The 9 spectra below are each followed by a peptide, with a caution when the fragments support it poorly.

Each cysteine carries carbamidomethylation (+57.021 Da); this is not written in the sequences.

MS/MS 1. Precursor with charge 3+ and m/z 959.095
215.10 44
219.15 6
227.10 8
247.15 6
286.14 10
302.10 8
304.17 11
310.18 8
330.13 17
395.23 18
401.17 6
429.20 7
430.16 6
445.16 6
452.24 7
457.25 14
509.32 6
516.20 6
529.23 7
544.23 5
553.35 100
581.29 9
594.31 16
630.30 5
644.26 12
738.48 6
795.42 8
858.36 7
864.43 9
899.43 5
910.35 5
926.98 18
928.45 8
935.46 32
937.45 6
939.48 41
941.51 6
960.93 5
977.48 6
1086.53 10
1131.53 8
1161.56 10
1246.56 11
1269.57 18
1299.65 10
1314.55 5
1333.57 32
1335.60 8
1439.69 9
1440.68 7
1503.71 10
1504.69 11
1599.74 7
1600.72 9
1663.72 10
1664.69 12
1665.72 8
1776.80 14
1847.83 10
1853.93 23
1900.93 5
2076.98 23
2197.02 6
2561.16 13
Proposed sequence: VDVDDAQDVAALCGISCM[Oxidation]PTFHFYK
Assignment confidence: 0.98
Alternative assignments: none found
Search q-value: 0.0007
Labelled peaks: 215.10 b2 | 286.14 DVA internal | 302.10 DDA internal | 310.18 y2 | 330.13 DVD internal | 401.17 VDDA internal | 429.20 b4 | 430.16 DDAQ internal | 445.16 DVDD internal | 457.25 y3 | 544.23 b5 | 594.31 y4 | 858.36 b8 | 939.48 y7 | 1086.53 y8 | 1246.56 y9 | 1333.57 y10 | 1439.69 y12-CH4SO | 1503.71 y12 | 1663.72 y13 | 1776.80 y14 | 1847.83 y15

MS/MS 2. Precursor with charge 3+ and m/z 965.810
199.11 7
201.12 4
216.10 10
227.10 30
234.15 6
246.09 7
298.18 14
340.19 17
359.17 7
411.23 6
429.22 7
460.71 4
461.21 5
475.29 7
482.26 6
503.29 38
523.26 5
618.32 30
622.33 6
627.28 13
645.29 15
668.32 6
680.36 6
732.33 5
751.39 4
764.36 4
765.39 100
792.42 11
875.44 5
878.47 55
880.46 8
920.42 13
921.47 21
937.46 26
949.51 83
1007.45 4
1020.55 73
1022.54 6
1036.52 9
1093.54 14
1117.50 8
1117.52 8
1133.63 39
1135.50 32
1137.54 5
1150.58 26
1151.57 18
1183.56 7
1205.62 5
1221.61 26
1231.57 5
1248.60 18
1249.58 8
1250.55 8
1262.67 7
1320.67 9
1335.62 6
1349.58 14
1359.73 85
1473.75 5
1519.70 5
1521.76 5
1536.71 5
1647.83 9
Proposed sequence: SPLMSEFQSQISSNPELAAIFDSIQR
Assignment confidence: 0.99
Alternative assignments: none found
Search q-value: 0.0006
Labelled peaks: 199.11 PE-CO internal | 201.12 IS internal | 216.10 QS internal | 227.10 PE internal | 298.18 b3 | 340.19 PEL internal | 411.23 PELA internal | 429.22 b4 | 482.26 PELAA internal | 503.29 y4 | 618.32 y5 | 627.28 b6-H2O | 645.29 b6 | 680.36 y12^2 | 765.39 y6 | 878.47 y7 | 920.42 b8 | 949.51 y8 | 1007.45 b9 | 1020.55 y9 | 1117.50 b10-H2O | 1133.63 y10 | 1135.50 b10 | 1231.57 b11-NH3 | 1248.60 b11 | 1262.67 y11 | 1335.62 b12 | 1359.73 y12 | 1536.71 b14 | 1647.83 y15

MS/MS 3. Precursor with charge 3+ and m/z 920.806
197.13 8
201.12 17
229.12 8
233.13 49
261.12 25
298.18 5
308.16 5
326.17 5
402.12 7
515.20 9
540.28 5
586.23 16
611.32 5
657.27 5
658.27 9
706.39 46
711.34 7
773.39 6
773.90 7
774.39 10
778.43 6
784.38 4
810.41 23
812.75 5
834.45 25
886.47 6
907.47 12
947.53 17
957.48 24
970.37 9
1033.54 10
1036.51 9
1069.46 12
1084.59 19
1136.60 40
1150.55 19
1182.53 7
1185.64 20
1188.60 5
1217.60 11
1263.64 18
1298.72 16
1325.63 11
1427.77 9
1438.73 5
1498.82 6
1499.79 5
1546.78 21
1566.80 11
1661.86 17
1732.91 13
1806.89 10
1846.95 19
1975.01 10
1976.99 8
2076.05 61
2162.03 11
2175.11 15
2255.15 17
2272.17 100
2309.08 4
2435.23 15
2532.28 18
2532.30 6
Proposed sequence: EVPYPVTQNAYAEITHLQPGTLYR
Assignment confidence: 0.99
Alternative assignments: none found
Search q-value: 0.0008
Labelled peaks: 197.13 VP internal | 201.12 a2 | 229.12 b2 | 233.13 PY-CO internal | 261.12 PY internal | 298.18 a3 | 308.16 b3-H2O | 326.17 b3 | 540.28 PVTQN internal | 706.39 y6 | 834.45 y7 | 947.53 y8 | 1084.59 y9 | 1136.60 y20^2 | 1185.64 y10 | 1298.72 y11 | 1427.77 y12 | 1498.82 y13 | 1661.86 y14 | 1732.91 y15 | 1846.95 y16 | 1975.01 y17 | 2076.05 y18 | 2175.11 y19 | 2255.15 y20-NH3 | 2272.17 y20 | 2435.23 y21 | 2532.28 y22

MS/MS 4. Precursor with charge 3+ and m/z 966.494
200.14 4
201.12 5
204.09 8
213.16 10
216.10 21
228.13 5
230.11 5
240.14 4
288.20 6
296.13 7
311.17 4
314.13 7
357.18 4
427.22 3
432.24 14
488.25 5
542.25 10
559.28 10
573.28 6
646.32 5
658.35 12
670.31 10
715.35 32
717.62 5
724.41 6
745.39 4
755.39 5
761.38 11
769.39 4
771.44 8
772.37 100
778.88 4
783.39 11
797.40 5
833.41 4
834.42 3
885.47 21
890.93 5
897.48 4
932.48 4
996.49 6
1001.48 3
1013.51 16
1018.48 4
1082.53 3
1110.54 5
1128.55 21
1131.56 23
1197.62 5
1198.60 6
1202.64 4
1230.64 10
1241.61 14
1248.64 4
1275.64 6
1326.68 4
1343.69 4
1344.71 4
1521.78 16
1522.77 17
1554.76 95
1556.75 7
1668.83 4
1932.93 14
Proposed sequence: VIDSASPVYQAVIPSEIDQLGPADWAR
Assignment confidence: 0.99
Alternative assignments: none found
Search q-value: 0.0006
Labelled peaks: 213.16 b2 | 296.13 PSE-H2O internal | 314.13 PSE internal | 357.18 IDQ internal | 427.22 IPSE internal | 432.24 y3 | 488.25 PVYQ internal | 542.25 PSEID internal | 573.28 b6 | 658.35 PVYQAV internal | 670.31 PSEIDQ internal | 715.35 y6 | 772.37 y7 | 834.42 y15^2 | 885.47 y8 | 932.48 b9 | 996.49 y9-NH3 | 1013.51 y9 | 1110.54 y10-H2O | 1128.55 y10 | 1131.56 b11 | 1197.62 y22-H2O^2 | 1202.64 a12 | 1230.64 b12 | 1241.61 y11 | 1326.68 b13-NH3 | 1554.76 y14

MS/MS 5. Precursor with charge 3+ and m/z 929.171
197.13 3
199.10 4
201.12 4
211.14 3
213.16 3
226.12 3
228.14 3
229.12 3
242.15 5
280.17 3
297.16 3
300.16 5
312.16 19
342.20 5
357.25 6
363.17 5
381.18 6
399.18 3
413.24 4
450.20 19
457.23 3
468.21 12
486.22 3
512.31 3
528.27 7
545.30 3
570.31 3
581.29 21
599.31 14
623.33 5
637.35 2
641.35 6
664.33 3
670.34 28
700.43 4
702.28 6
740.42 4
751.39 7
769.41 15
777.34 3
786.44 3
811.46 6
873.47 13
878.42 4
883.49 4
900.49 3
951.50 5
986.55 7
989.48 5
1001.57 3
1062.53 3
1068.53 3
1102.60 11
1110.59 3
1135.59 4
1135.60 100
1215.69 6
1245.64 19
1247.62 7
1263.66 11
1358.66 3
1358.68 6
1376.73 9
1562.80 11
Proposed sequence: FNAPSFVGELPQALVLTTEAALQAGLK
Assignment confidence: 0.60
Alternative assignments: none found
Labelled peaks: 342.20 y7-NH3^2 | 700.43 y7 | 883.49 y9-NH3 | 1001.57 y10 | 1062.53 b10 | 1102.60 y11 | 1215.69 y12 | 1358.68 b13

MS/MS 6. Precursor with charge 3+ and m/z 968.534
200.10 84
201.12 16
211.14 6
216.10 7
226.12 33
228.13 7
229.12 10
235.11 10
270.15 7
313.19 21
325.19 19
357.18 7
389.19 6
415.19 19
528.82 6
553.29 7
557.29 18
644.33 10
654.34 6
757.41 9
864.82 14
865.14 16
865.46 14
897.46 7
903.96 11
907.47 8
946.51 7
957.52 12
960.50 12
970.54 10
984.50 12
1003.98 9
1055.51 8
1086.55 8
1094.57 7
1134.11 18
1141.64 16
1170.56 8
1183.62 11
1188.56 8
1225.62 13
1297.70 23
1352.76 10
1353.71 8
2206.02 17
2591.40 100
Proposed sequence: AQLPQVDLVNYIASHLALSLLSPESPK
Assignment confidence: 0.90
Alternative assignments: none found
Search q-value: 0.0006
Labelled peaks: 200.10 b2 | 201.12 LS internal | 211.14 LP internal | 226.12 PQ internal | 228.13 QV internal | 229.12 DL internal | 270.15 y5-H2O^2 | 313.19 b3 | 325.19 PQV internal | 557.29 y5 | 644.33 y6 | 757.41 y7 | 957.52 y9 | 970.54 y18^2 | 1134.11 y21^2 | 1141.64 y11 | 1352.76 y25^2 | 2591.40 y24

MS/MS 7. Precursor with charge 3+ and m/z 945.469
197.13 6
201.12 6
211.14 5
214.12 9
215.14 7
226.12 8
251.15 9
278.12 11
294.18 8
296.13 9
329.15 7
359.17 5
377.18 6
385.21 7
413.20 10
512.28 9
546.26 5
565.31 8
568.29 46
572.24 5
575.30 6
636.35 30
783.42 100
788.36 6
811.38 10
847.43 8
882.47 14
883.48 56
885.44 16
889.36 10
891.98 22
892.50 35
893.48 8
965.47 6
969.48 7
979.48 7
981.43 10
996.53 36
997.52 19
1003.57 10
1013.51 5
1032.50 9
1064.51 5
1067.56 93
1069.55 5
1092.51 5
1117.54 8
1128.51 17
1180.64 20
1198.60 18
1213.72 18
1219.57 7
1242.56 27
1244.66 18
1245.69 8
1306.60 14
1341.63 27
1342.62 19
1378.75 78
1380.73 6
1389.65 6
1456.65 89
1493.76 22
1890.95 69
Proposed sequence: HLGPYPGYNENVDPTIANVFATAAFR
Assignment confidence: 0.99
Alternative assignments: none found
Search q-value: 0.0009
Labelled peaks: 197.13 TI-H2O internal | 214.12 NV internal | 215.14 TI internal | 251.15 b2 | 278.12 YN internal | 329.15 NVD internal | 413.20 VDPT internal | 565.31 y5 | 568.29 b5 | 636.35 y6 | 783.42 y7 | 882.47 y8 | 885.44 b8 | 979.48 y9-NH3 | 996.53 y9 | 1067.56 y10 | 1128.51 b10 | 1180.64 y11 | 1242.56 b11 | 1341.63 b12 | 1378.75 y13 | 1456.65 b13 | 1493.76 y14

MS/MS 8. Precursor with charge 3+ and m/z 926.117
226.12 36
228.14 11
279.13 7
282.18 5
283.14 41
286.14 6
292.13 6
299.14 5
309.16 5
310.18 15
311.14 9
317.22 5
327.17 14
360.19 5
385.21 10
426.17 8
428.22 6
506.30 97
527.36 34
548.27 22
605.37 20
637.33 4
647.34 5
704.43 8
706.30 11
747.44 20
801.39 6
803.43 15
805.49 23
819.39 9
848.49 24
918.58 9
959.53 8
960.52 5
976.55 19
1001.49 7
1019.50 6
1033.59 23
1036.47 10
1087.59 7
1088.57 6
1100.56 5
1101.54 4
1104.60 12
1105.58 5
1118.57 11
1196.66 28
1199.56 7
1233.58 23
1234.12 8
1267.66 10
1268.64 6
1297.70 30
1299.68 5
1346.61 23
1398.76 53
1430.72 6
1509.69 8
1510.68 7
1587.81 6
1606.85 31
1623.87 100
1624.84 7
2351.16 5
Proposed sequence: YFDGSGGNNHALLYYQQTGYPLAVK
Assignment confidence: 0.90
Alternative assignments: none found
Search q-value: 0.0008
Labelled peaks: 282.18 PLA internal | 283.14 a2 | 311.14 b2 | 317.22 y3 | 426.17 b3 | 527.36 y5 | 747.44 y7 | 848.49 y8 | 959.53 y9-NH3 | 976.55 y9 | 1087.59 y10-NH3 | 1104.60 y10 | 1233.58 y23^2 | 1267.66 y11 | 1346.61 b13 | 1430.72 y12 | 1509.69 b14 | 2351.16 y22

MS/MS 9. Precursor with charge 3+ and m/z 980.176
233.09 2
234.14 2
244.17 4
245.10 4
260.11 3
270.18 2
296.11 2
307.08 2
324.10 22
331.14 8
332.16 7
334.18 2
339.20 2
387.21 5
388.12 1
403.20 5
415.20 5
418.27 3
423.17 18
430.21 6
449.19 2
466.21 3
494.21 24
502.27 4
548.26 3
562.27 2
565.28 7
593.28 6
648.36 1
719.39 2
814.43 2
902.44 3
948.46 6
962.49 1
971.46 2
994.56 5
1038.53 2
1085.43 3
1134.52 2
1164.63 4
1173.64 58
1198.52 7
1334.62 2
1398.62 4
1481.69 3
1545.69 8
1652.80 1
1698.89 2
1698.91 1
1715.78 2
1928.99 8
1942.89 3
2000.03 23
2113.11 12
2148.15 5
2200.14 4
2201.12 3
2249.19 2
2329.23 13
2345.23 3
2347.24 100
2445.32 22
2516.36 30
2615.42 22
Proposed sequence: YCVAVPTCPAELLRPIHEIATEAISK
Assignment confidence: 0.90
Alternative assignments: none found
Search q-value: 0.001
Labelled peaks: 234.14 y2 | 260.11 CV internal | 270.18 VAV internal | 296.11 a2 | 324.10 b2 | 331.14 CVA internal | 418.27 y4 | 423.17 b3 | 430.21 CVAV internal | 466.21 a4 | 494.21 b4 | 565.28 a5 | 593.28 b5 | 648.36 y6 | 719.39 y7 | 994.56 y18^2 | 1164.63 y21-H2O^2 | 1173.64 y21^2 | 2148.15 y19 | 2249.19 y20 | 2329.23 y21-NH3 | 2445.32 y22 | 2516.36 y23 | 2615.42 y24

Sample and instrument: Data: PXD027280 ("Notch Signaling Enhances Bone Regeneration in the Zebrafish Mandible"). Sample source (organism): Danio rerio. The sample was digested using trypsin. Spectra were acquired on Q Exactive HF. Note that fragments of known charge are reported as if singly charged.